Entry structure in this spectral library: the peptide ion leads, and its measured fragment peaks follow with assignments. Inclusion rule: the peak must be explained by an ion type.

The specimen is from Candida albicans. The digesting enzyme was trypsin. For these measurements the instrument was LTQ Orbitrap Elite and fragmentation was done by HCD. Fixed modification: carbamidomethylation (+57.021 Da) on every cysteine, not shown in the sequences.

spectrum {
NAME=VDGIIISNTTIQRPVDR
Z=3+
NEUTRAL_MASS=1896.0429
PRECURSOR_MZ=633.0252
m/z (Th);rel. int.;assignment
112.088;54;Imm-R-NH3
175.120;485;y1
187.109;161;a2
215.104;305;b2
272.126;597;b3
284.199;55;int. GII
286.142;146;int. DGI
357.216;242;a4
385.210;143;b4
399.226;103;int. DGII
486.269;113;y4
600.333;97;y10^2+
643.849;543;y11^2+
700.390;708;y12^2+
748.421;63;y13-NH3^2+
756.932;1000;y13^2+
841.984;284;y15^2+
899.502;250;y16^2+
1269.661;62;y11-NH3
}
Assignment confidence: near certain

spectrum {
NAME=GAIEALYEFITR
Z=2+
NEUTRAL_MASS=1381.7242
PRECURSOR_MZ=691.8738
m/z (Th);rel. int.;assignment
101.072;313;a2
102.056;225;Imm-E
112.088;63;Imm-R-NH3
120.082;1000;Imm-F
129.067;131;b2
136.077;644;Imm-Y
158.094;90;y1-NH3
175.120;474;y1
242.151;313;b3
259.142;95;y2-NH3
276.167;132;y2
314.174;138;int. AIE
353.185;68;b4-H2O
371.192;98;b4
389.253;65;y3
442.232;72;b5
536.323;199;y4
828.431;570;y6
941.514;377;y7
1012.552;434;y8
1141.598;315;y9
}
Assignment confidence: near certain

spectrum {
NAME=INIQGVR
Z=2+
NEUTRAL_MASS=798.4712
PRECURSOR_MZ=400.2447
m/z (Th);rel. int.;assignment
101.072;75;Imm-Q
112.088;54;Imm-R-NH3
157.110;28;y1-H2O
158.093;181;y1-NH3
175.120;698;y1
200.140;408;a2
211.109;212;b2-NH3
228.135;771;b2
257.163;54;y2-NH3
274.188;40;y2
285.157;43;int. QGV
299.174;44;int. IQG
314.183;84;y3-NH3
324.194;27;b3-NH3
331.211;480;y3
341.221;49;b3
356.195;27;int. NIQ
413.216;74;int. NIQG
441.259;75;y4-H2O
442.243;206;y4-NH3
459.270;647;y4
555.330;37;y5-NH3
572.355;897;y5
669.372;246;y6-NH3
686.398;1000;y6
}
Assignment confidence: near certain

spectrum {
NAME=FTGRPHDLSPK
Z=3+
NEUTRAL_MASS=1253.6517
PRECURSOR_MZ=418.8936
m/z (Th);rel. int.;assignment
101.108;17;Imm-K
110.072;123;Imm-H
112.088;31;Imm-R-NH3
120.082;1000;Imm-F
129.103;152;y1-H2O
130.087;72;y1-NH3
147.114;131;y1
157.098;19;y3-H2O^2+
214.131;15;y4-NH3^2+
221.130;61;a2
226.156;59;y2-H2O
227.140;12;y2-NH3
244.167;245;y2
315.179;37;int. TGR
331.200;43;y3
350.149;16;int. PHD
406.198;23;b7^2+
426.275;16;y4-H2O
444.286;28;y4
503.777;40;y9^2+
545.296;16;y10-H2O^2+
554.302;88;y10^2+
793.422;21;y7
}
Assignment confidence: near certain

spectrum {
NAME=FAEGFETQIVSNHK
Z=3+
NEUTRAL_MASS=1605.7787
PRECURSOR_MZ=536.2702
m/z (Th);rel. int.;assignment
101.072;102;Imm-Q
102.056;128;Imm-E
110.072;205;Imm-H
120.082;1000;Imm-F
129.103;152;y1-H2O
130.087;71;y1-NH3
147.114;121;y1
191.119;221;a2
219.114;109;b2
266.163;23;y2-H2O
284.173;53;y2
334.143;37;int. EGF
398.217;33;y3
468.219;22;y4-NH3
485.249;109;y4
584.318;127;y5
697.403;86;y6
808.432;34;y7-NH3
825.468;23;y7
926.516;45;y8
}
Assignment confidence: near certain